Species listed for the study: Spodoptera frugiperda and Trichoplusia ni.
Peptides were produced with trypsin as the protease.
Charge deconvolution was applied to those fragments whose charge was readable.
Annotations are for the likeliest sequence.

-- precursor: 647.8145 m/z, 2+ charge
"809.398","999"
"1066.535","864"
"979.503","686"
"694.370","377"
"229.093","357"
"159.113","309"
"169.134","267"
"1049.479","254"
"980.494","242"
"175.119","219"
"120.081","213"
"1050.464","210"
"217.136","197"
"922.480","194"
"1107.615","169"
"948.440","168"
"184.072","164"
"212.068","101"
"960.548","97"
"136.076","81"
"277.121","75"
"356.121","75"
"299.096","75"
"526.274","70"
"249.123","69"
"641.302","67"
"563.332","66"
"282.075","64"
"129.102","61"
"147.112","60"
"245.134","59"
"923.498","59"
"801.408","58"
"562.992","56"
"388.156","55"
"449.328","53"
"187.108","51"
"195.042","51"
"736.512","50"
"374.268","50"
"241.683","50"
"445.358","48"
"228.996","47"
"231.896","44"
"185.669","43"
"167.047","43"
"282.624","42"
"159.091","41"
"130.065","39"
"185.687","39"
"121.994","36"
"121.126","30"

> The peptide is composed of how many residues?
11 residues in total.

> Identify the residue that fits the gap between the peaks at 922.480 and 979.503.
Gap of 57.023 observed, consistent with residue mass 57.021 for glycine (G).

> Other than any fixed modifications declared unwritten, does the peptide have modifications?
None to report.

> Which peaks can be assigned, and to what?
y1 +R at 175.119; y4 +QFL at 563.332; y5 +M at 694.370; y6 +D at 809.398; y7 +I at 922.480; y8 +G at 979.503; y9 +S at 1066.535; b2 +NN at 229.093; b2-NH3 at 212.068; b3-NH3 at 299.096; b4-NH3 at 356.121; immonium F at 120.081

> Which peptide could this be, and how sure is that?
NNSGIDMQFLR (0.99)

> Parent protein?
Methyltransferase-like protein 5 (LOC113491736, A0A7E5V8U1, Trichoplusia ni), residues 135 to 145.

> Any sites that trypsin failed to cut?
None.

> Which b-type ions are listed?
b2.